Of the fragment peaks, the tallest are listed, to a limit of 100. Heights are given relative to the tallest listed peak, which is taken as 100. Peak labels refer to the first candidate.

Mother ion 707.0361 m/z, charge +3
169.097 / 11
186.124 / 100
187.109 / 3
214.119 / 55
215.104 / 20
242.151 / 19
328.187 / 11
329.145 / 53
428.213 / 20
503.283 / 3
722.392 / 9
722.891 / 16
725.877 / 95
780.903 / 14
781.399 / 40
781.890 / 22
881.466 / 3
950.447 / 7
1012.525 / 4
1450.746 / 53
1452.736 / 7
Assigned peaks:
y_4+ 503.283
y_8+ 1012.525
y_13+ 1450.746
y_13++ 725.877
b_2+ 214.119
b_3+ 329.145
b_4+ 428.213
y_14-H2O++ 780.903
y_14-NH3++ 781.399
a_2+ 186.124
internal-VD-CO 187.109
internal-VD 215.104
internal-IQ 242.151
internal-DVI 328.187
Putative peptide: NVDVIQPGNGIMHQINLEK, 90%
PTMs: none | Monoisotopic mass: 2118.0892 Da | Intensity explained: 87% | Protein's organism: Pseudomonas putida | Observed mass: 2118.086 Da

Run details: The sample under study is from Pseudomonas putida KT2440. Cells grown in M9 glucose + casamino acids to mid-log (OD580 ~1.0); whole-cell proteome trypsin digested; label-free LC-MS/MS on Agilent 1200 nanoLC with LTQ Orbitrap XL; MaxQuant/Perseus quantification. Experimental condition: strain: PaW85 (KT2440 isogenic); material: whole cells; genotype: wild type; medium: M9 glucose + casamino acids; time: mid-log phase. Proteins were digested with trypsin. Analysis was carried out on LTQ Orbitrap XL.